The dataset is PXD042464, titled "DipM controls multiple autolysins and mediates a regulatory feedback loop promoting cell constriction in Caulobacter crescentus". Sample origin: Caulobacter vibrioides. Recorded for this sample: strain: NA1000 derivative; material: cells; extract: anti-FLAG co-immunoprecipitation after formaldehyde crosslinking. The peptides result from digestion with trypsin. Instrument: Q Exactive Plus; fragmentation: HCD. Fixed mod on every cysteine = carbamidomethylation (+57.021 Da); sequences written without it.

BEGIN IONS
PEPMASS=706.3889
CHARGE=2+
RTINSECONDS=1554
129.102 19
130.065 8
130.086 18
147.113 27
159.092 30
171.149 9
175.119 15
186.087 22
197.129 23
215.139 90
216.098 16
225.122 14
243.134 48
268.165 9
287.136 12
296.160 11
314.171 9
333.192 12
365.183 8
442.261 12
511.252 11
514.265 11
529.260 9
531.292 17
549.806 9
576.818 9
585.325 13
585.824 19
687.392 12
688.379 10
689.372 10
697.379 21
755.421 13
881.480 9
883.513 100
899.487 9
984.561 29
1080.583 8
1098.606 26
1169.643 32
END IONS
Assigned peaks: 147.113 y1 +K; 333.192 y2 +W; 531.292 y4 +PT; 687.392 y5 +R; 883.513 y7 +PV; 442.261 y7^2; 984.561 y8 +T; 1098.606 y9 +N; 549.806 y9^2; 1169.643 y10 +A; 585.325 y10^2; 243.134 b2 +EL; 314.171 b3 +A; 529.260 b5 +NT; 881.480 b8 +PVR; 129.102 y1-H2O; 130.086 y1-NH3; 514.265 y4-NH3; 225.122 b2-H2O; 296.160 b3-H2O; 511.252 b5-H2O; 215.139 a2; 697.379 p-H2O^2; 186.087 int(AN); 197.129 int(PV); 216.098 int(NT); 287.136 int(ANT); 159.092 immonium W
Best candidate: ELANTPVRPTWK - 0.99
PTMs: none
Chemical formula: C64H102N18O18
Monoisotopic mass: 1410.7619 Da
Intensity explained: 84%
Bond coverage: 8 of 11
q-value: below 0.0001
From protein: Aminopeptidase (CCNA_02933, A0A0H3CBT6)
Species: Caulobacter vibrioides
Neutral mass: 1410.763 Da
Order taken from the database: E1-L2, P6-V7, P9-T10